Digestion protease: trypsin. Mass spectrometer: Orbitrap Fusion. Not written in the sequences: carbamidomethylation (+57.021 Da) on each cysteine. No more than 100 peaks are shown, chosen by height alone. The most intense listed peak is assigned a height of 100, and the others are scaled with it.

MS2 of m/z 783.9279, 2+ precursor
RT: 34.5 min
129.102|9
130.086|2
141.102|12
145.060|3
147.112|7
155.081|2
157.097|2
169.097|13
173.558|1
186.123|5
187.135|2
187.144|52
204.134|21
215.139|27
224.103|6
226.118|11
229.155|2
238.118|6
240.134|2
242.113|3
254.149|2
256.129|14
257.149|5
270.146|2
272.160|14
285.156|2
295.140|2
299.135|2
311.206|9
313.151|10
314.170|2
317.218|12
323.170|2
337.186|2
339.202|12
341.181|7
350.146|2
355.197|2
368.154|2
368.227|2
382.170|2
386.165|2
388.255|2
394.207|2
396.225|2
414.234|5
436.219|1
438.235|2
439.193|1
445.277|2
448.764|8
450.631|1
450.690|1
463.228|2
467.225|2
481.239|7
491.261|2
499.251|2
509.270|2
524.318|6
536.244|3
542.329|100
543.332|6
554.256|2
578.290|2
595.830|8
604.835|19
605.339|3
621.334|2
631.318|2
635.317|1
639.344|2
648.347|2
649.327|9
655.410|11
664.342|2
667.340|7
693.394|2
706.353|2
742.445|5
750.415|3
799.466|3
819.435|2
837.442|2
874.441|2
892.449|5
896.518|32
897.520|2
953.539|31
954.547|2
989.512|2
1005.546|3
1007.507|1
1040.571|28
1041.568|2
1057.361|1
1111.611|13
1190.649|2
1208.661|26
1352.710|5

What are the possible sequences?
TLGSPASGPGSLPGAIGK
Conf.: 0.99

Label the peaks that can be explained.
542.329 y6, 187.144 a2, 896.518 y10, 953.539 y11, 1040.571 y12, 215.139 b2, 1208.661 y14, 204.134 y2, 604.835 y14^2, 256.129 internal SPA, 272.160 b3, 169.097 internal PA, 1111.611 y13, 317.218 y3, 141.102 internal PA-CO, 339.202 internal LPGA, 226.118 internal PGA, 655.410 y7, 313.151 internal GSPA, 129.102 y1-H2O, 595.830 y14-H2O^2, 448.764 y10^2, 147.112 y1, 341.181 b4-H2O, 238.118 internal SPA-H2O, 224.103 internal GSP-H2O, 543.332 y6+i, 1352.710 y16, 742.445 y8, 186.123 y2-H2O, 799.466 y9, 242.113 internal GSP, 605.339 y14^2+i, 145.060 internal GS, 130.086 y1-NH3, 388.255 y4, 954.547 y11+i, 396.225 internal PGAIG, 639.344 y15-H2O^2, 648.347 y15^2, 445.277 y5, 509.270 b6-H2O, 1041.568 y12+i, 438.235 b5-H2O, 299.135 internal SGPG, 355.197 internal LGSP, 155.081 internal GP, 1190.649 y14-H2O, 254.149 b3-H2O, 897.520 y10+i, 467.225 internal PASGPG, 1007.507 b12-H2O